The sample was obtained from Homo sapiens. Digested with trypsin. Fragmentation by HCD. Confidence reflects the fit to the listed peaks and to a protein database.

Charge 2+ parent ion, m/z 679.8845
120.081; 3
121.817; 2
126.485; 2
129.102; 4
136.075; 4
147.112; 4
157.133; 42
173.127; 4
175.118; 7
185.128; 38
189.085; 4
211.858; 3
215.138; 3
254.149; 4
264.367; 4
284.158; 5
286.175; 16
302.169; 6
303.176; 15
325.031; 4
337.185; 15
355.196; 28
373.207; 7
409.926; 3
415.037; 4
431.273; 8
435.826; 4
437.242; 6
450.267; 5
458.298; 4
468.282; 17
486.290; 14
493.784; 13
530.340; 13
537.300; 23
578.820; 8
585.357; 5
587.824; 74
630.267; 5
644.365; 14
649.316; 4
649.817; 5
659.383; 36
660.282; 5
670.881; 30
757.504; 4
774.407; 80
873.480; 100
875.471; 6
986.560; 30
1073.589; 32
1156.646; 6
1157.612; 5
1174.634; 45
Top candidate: ALTSLVDEVKQR - firm, 99%
PTMs: none; Explained intensity: 88%; Backbone bonds with an ion: 11 of 11; From protein: Testis-specific serine kinase substrate (TSKS, Q9UJT2)
Peak labels: 157.133 is a2, 175.118 is y1, 185.128 is b2, 189.085 is internal-TS, 215.138 is internal-LT, 284.158 is internal-LTS-H2O, 286.175 is b3, 302.169 is internal-LTS, 303.176 is y2, 355.196 is b4-H2O, 373.207 is b4, 431.273 is y3, 437.242 is y7^2+, 458.298 is a5, 468.282 is b5-H2O, 486.290 is b5, 493.784 is y8^2+, 530.340 is y4, 537.300 is y9^2+, 578.820 is y10-H2O^2+, 585.357 is b6, 587.824 is y10^2+, 644.365 is y11^2+, 659.383 is y5, 670.881 is p-H2O^2+, 774.407 is y6, 873.480 is y7, 986.560 is y8, 1073.589 is y9, 1157.612 is y10-NH3, 1174.634 is y10